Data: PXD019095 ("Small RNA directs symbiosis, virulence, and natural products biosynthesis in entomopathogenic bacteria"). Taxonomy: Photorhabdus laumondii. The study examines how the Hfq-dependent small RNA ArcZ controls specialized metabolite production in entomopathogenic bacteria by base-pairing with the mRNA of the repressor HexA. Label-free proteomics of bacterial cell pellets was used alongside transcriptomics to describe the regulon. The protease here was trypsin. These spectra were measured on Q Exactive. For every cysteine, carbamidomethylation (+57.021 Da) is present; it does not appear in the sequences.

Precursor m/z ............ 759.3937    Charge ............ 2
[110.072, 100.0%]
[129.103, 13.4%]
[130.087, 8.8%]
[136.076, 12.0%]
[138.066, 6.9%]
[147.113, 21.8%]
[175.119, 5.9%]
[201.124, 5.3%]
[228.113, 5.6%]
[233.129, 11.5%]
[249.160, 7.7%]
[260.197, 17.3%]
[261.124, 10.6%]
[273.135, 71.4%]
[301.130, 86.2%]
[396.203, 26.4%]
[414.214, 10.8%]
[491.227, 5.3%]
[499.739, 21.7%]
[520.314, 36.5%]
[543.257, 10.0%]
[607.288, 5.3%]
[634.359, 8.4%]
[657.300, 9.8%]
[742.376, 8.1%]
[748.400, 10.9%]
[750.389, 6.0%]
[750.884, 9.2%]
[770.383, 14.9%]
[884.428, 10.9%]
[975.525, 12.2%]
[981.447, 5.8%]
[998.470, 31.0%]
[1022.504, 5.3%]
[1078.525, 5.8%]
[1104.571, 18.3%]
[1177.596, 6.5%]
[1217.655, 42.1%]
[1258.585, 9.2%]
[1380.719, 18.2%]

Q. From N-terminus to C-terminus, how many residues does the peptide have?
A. Its length is 12 residues.

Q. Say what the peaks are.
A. y1 at 147.113; y2 at 260.197; y4 at 520.314; y5 at 634.359; y6 at 748.400; y8 at 975.525; y9 at 1104.571; y10 at 1217.655; y11 at 1380.719; b2 at 301.130; b3 at 414.214; b4 at 543.257; b5 at 657.300; b6 at 770.383; b7 at 884.428; b8 at 998.470; b8++ at 499.739; b10 at 1258.585; y1-H2O at 129.103; y1-NH3 at 130.087; b3-H2O at 396.203; b8-NH3 at 981.447; b8-NH3++ at 491.227; a2 at 273.135; precursor-H2O++ at 750.389; precursor-NH3++ at 750.884; int. PY-CO at 233.129; int. PY at 261.124; immonium H at 110.072; immonium Y at 136.076

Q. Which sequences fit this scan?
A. HYLENINNPYIK
ID confidence: secure, 99%
Also possible: none close

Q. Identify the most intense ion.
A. Peak m/z 110.072 -> immonium H: the immonium ion of histidine.

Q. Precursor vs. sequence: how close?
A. The theoretical m/z is 759.3910, which gives an error of +3.6 ppm.

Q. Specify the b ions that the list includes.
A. b2, b3, b4, b5, b6, b7, b8 and b10.